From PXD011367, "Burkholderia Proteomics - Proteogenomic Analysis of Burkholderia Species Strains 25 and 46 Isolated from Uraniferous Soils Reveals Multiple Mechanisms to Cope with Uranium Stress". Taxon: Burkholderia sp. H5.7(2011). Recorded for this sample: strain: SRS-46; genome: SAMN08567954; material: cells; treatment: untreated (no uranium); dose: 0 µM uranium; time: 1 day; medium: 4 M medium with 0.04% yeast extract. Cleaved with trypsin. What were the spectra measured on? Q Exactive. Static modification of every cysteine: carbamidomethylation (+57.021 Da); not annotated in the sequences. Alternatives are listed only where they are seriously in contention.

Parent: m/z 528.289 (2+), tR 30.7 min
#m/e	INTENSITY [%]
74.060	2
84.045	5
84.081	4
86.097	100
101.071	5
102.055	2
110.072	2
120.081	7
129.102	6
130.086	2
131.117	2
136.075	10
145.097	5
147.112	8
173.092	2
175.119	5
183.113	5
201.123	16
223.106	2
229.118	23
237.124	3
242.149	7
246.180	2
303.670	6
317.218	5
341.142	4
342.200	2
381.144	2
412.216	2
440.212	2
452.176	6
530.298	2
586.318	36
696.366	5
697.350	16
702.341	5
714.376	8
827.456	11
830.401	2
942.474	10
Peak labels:
ion	m/z
y1 +K	147.112
y2 +V	246.180
y3 +A	317.218
y6 +GPD	586.318
y7 +Q	714.376
y8 +I	827.456
b2 +ID	229.118
b3 +I	342.200
y1-H2O	129.102
y1-NH3	130.086
y7-H2O	696.366
y7-NH3	697.350
a2	201.123
int IQ	242.149
int GPDA	341.142
immonium Q-NH3	84.045
immonium K-NH3	84.081
immonium L/I	86.097
immonium Q	101.071
Assignment: IDIQGPDAVK (high)
Mods: none; Intensity explained: 76%